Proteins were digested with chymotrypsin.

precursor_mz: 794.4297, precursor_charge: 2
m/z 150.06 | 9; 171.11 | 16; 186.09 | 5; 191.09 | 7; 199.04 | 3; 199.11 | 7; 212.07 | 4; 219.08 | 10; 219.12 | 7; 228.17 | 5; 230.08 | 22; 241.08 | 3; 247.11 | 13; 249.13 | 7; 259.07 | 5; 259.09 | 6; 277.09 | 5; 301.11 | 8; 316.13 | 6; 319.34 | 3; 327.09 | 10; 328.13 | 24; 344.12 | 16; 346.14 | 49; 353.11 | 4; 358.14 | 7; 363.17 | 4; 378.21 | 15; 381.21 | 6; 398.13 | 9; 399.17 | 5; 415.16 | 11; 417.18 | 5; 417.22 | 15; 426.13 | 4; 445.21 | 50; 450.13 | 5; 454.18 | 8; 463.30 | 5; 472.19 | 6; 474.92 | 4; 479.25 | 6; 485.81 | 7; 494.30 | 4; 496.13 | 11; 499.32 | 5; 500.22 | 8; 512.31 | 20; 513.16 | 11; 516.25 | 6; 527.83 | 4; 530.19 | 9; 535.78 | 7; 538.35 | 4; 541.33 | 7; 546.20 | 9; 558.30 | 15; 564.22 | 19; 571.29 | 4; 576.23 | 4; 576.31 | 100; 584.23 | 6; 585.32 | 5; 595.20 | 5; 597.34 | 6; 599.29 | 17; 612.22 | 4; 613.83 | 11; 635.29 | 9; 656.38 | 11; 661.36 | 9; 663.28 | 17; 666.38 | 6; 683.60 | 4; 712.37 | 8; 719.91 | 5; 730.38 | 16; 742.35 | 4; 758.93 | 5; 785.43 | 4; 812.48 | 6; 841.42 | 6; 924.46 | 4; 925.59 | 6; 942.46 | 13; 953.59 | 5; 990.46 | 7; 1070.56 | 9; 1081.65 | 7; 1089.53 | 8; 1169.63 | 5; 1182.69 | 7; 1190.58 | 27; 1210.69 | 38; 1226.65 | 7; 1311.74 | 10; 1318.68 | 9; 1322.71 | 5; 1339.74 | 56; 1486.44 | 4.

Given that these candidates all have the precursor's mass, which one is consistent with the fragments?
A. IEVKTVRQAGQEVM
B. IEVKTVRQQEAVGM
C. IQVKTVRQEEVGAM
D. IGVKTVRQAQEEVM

Select D (IGVKTVRQAQEEVM).

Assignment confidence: firm
Fragment ions: {"150.06": "y1", "171.11": "b2", "249.13": "y2", "499.32": "b5", "541.33": "b10 2+", "597.34": "b11-NH3 2+", "661.36": "b12-H2O 2+", "719.91": "b13 2+", "785.43": "parent-H2O 2+", "925.59": "a9", "953.59": "b9", "990.46": "y8", "1081.65": "b10", "1089.53": "y9", "1182.69": "a11", "1190.58": "y10", "1210.69": "b11", "1311.74": "a12", "1318.68": "y11", "1322.71": "b12-NH3", "1339.74": "b12"}